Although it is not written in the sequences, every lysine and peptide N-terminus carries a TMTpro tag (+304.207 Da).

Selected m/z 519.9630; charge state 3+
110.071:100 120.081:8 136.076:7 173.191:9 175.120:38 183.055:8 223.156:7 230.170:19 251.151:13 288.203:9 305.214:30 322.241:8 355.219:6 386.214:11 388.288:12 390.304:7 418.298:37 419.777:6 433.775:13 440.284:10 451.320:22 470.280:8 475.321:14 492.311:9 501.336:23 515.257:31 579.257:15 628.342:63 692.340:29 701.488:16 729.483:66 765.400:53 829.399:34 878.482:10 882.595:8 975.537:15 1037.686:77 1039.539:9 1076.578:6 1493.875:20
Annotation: 175.120 [y1]; 579.257 [y4]; 692.340 [y5]; 829.399 [y6]; 1039.539 [y8]; 418.298 [b1]; 729.483 [b4]; 433.775 [b5^2]; 386.214 [y3-64]; 515.257 [y4-64]; 628.342 [y5-64]; 765.400 [y6-64]; 878.482 [y7-64]; 975.537 [y8-64]; 1076.578 [y9-64]; 501.336 [b2-18]; 390.304 [a1]; 701.488 [a4]; 223.156 [int(LH-28)]; 251.151 [int(LH)]; 110.071 [imm(H)]; 305.214 [whole tag]
Candidate sequences:
- LTPLHLEM[Oxidation]QR (prob. 99%)
Chemical formula: C62[13C]7H117N17[15N]2O19S | Theoretical neutral mass: 1556.8669 Da | Mass error: +0.1 ppm | Intensity explained: 71% | Taxon: Mus musculus | Residues whose order the peaks leave open: P3-L4, E7-Q9

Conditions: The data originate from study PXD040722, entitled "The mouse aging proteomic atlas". The sample was sourced from Mus musculus. Recorded for this sample: strain: C57BL/6J; genotype: wild type; mixed in run: ages 6, 15, 24 and 30 months. The peptides come from proteins digested with trypsin. Instrument used: Orbitrap Fusion Lumos.